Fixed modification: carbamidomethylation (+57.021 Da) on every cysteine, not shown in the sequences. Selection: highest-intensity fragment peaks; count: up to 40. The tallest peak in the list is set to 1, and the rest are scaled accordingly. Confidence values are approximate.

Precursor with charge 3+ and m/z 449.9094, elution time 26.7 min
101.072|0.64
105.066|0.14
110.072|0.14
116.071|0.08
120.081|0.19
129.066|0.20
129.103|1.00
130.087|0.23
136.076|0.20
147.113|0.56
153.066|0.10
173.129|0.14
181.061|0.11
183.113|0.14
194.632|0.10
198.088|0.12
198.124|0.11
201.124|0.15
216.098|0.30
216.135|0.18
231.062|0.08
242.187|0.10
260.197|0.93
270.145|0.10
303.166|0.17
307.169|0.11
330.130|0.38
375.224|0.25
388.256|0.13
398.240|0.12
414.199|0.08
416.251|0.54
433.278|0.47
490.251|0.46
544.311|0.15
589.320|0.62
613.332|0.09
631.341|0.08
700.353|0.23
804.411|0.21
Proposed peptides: {"KSSLQSQVDDLK": "99%"}
Elemental formula: C56H98N16O22
Calculated monoisotopic mass: 1346.7042 Da
Precursor mass error: +1.6 ppm
Share of listed intensity explained: 81%
Cleavages seen: 10 of 11
Neutral mass: 1346.706 Da
Peak labels:
101.072|0.64 <immonium Q>
105.066|0.14 <unassigned>
110.072|0.14 <unassigned>
116.071|0.08 <unassigned>
120.081|0.19 <unassigned>
129.066|0.20 <unassigned>
129.103|1.00 <y1-18>
130.087|0.23 <y1-17>
136.076|0.20 <unassigned>
147.113|0.56 <y1>
153.066|0.10 <unassigned>
173.129|0.14 <internal-SL-28>
181.061|0.11 <unassigned>
183.113|0.14 <internal-SL-18>
194.632|0.10 <unassigned>
198.088|0.12 <internal-QS-18>
198.124|0.11 <b2-18>
201.124|0.15 <internal-SL>
216.098|0.30 <internal-QS>
216.135|0.18 <b2>
231.062|0.08 <internal-DD>
242.187|0.10 <y2-18>
260.197|0.93 <y2>
270.145|0.10 <unassigned>
303.166|0.17 <b3>
307.169|0.11 <b6-18^2>
330.130|0.38 <internal-VDD>
375.224|0.25 <y3>
388.256|0.13 <a4>
398.240|0.12 <b4-18>
414.199|0.08 <unassigned>
416.251|0.54 <b4>
433.278|0.47 <unassigned>
490.251|0.46 <y4>
544.311|0.15 <b5>
589.320|0.62 <y5>
613.332|0.09 <b6-18>
631.341|0.08 <b6>
700.353|0.23 <y6-17>
804.411|0.21 <y7>

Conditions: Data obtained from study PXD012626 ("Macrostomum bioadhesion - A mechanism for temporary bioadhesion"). The material is from Macrostomum lignano. enzyme=Lys-N. Spectra were recorded on Q Exactive using HCD fragmentation.